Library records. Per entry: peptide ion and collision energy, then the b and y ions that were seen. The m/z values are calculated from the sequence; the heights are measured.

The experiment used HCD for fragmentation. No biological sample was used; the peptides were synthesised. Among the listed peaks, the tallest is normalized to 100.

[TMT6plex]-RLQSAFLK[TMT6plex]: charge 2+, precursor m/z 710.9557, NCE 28
376.276 100 y1
386.271 53 b1
489.360 33 y2
499.355 7 b2
627.414 15 b3
636.428 27 y3
707.465 18 y4
714.446 7 b4
785.483 8 b5
794.497 27 y5
922.556 17 y6
932.552 14 b6
1035.640 47 y7
1045.636 25 b7

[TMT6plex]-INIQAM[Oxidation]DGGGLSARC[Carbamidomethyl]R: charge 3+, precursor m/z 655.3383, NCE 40
175.119 19 y1
246.129 1 y3++
281.648 6 y4++
325.164 3 y5++
335.150 8 y2
343.254 19 b1
381.706 2 y6++
410.216 4 y7++
438.727 4 y8++
457.297 68 b2
467.238 100 y9++
524.751 8 y10++
562.288 2 y4
570.381 35 b3
649.320 3 y5
698.440 34 b4
769.477 17 b5
819.425 2 y7
876.447 2 y8
933.468 11 y9
1048.495 2 y10
1088.561 1 b8

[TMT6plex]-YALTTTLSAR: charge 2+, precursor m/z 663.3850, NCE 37
175.119 100 y1
246.156 12 y2
333.188 10 y3
393.234 72 b1
431.753 28 y8++
446.272 10 y4
464.271 64 b2
547.320 11 y5
577.355 53 b3
648.367 24 y6
678.402 38 b4
749.415 36 y7
779.450 30 b5
862.499 69 y8
880.498 47 b6
933.536 76 y9
993.582 13 b7
1080.614 14 b8

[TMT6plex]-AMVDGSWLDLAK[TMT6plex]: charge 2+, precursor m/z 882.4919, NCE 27
301.207 31 b1
376.276 45 y1
432.248 33 b2
447.313 24 y2
531.316 30 b3
560.397 80 y3
646.343 100 b4
675.424 18 y4
703.365 7 b5
788.508 12 y5
790.397 11 b6
974.587 7 y6
976.476 6 b7
1061.619 3 y7
1089.560 6 b8
1118.641 31 y8
1204.587 21 b9
1233.668 10 y9
1317.671 3 b10
1332.736 4 y10
1388.708 4 b11
1463.777 2 y11

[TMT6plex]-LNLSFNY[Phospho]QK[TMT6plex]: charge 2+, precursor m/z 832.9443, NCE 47
343.254 73 b1
376.276 43 y1
457.297 100 b2
504.334 16 y2
570.381 27 b3
657.413 27 b4
747.364 5 y3
804.482 5 b5
861.407 4 y4
918.525 8 b6
1008.475 1 y5
1095.507 2 y6

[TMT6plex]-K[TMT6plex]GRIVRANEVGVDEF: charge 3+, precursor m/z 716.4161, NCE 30
166.086 75 y1
400.779 100 b3++
410.156 25 y3
584.906 25 b6++
741.967 75 b9++
869.546 25 b12++
927.060 75 b13++
991.581 25 b14++

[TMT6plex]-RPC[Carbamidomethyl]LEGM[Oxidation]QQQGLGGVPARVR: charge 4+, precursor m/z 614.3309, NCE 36
175.119 86 y1
299.693 100 y5++
386.271 29 b1
406.248 43 y8++
443.244 43 b5++
462.791 29 y9++
471.755 57 b6++
491.301 100 y10++
545.273 71 b7++
555.331 57 y11++
609.302 57 b8++
619.360 57 y12++
673.331 57 b9++
683.389 71 y13++
727.712 14 b18+++
737.361 14 b10++
765.871 71 b11++
785.418 14 y15++
811.490 100 y8
850.924 14 b13++
879.435 43 b14++
981.595 43 y10

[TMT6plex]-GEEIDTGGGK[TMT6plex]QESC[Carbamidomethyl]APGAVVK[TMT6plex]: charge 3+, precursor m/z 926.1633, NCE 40
287.192 18 b1
376.276 100 y1
416.234 38 b2
475.344 56 y2
545.277 76 b3
574.413 23 y3
645.450 12 y4
658.361 22 b4
701.883 13 b10++
702.471 11 y5
765.912 11 b11++
773.388 94 b5
799.524 82 y6
830.433 23 b12++
870.561 16 y7
873.949 15 b13++
874.436 23 b6
895.006 3 y13++
931.457 15 b7
953.964 19 b14++
988.478 13 b8
989.483 19 b15++
1002.551 11 y16++
1030.592 9 y8
1045.500 14 b9
1066.520 8 b17++
1102.039 9 b18++
1117.624 12 y9
1245.649 5 y20++
1246.666 12 y10
1374.725 9 y11

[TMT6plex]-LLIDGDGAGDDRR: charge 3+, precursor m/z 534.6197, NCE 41
166.114 83 y2++
175.119 57 y1
223.627 55 y3++
281.141 3 y4++
309.651 6 y5++
331.220 21 y2
343.254 69 b1
345.170 7 y6++
373.681 80 y7++
431.194 1 y8++
446.247 5 y3
456.338 100 b2
459.705 27 y9++
517.218 6 y10++
561.274 1 y4
569.422 30 b3
573.760 3 y11++
618.295 3 y5
630.302 4 y12++
684.449 34 b4
741.471 10 b5
746.354 2 y7
856.498 19 b6
913.519 9 b7
984.556 1 b8
1271.632 2 b11

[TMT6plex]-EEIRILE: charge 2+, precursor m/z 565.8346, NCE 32
148.060 18 y1
261.145 31 y2
359.213 19 b1
379.224 100 b4++
435.766 31 b5++
488.255 90 b2
492.308 99 b6++
530.330 5 y4
601.339 18 b3
643.414 70 y5
772.456 18 y6

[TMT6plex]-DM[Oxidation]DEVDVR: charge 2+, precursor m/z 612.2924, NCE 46
175.119 34 y1
274.187 100 y2
345.197 13 b1
389.214 1 y3
488.283 3 y4
607.260 2 b3
617.325 5 y5
732.352 2 y6
736.302 2 b4